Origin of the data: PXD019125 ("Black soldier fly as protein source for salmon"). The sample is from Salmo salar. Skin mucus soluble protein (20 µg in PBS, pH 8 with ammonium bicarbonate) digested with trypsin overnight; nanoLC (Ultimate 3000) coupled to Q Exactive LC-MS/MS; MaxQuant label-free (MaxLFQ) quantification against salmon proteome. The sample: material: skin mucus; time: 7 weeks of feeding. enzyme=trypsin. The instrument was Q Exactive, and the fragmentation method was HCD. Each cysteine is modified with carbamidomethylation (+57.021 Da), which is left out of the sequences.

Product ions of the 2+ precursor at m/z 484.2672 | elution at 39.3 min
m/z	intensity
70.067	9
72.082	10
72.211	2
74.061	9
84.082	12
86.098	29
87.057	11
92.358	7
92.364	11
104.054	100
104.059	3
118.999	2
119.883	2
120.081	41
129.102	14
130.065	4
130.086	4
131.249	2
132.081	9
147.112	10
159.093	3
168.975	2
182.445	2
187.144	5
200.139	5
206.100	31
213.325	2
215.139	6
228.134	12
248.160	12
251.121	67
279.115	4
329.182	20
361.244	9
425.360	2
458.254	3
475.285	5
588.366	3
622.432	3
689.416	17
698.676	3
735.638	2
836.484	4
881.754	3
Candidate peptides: {"MFTINLTK": "low", "MFTLNLTK": "low"}
Observed mass: 966.520 Da
Labelled peaks for the leading candidate:
147.112 → y1
248.160 → y2
361.244 → y3
475.285 → y4
588.366 → y5
689.416 → y6
836.484 → y7
279.115 → b2
129.102 → y1-H2O
130.086 → y1-NH3
458.254 → y4-NH3
251.121 → a2
187.144 → internal-TI-CO
200.139 → internal-IN-CO
215.139 → internal-TI
228.134 → internal-IN
329.182 → internal-TIN
86.098 → imm(L/I)
104.054 → imm(M)
120.081 → imm(F)